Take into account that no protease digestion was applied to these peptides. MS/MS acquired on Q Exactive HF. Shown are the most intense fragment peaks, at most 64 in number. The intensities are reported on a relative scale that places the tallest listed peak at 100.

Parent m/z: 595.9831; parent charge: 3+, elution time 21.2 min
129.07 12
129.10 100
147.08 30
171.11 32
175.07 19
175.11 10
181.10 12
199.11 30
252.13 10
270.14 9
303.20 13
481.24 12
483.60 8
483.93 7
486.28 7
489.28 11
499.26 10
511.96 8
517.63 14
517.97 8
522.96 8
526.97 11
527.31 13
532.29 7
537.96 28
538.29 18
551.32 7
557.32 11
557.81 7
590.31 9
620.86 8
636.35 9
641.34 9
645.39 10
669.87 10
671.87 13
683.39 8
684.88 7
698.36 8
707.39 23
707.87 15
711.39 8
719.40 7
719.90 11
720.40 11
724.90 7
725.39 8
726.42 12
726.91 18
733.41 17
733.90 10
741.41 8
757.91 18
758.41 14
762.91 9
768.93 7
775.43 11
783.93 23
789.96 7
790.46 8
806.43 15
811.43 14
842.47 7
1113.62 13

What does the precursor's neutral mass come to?
1784.927 Da [(m/z − 1.00728) × 3].

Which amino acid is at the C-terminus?
Glycine (G)

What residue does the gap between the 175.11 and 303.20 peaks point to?
A residue mass of 128.09, that of lysine (K), matches the observed gap of 128.09.

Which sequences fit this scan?
- SSPTAAGTPNKETAGLKVG, secure

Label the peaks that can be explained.
ion	m/z
y2	175.11
y3	303.20
y7	645.39
y11	1113.62
y11++	557.32
y13++	636.35
y14++	671.87
y15++	707.39
y16++	757.91
y17+++	537.96
b2	175.07
b17++	806.43
a2	147.08
precursor-NH3+++	590.31
PTA-H2O internal	252.13
PTA internal	270.14
PTAAGT internal	499.26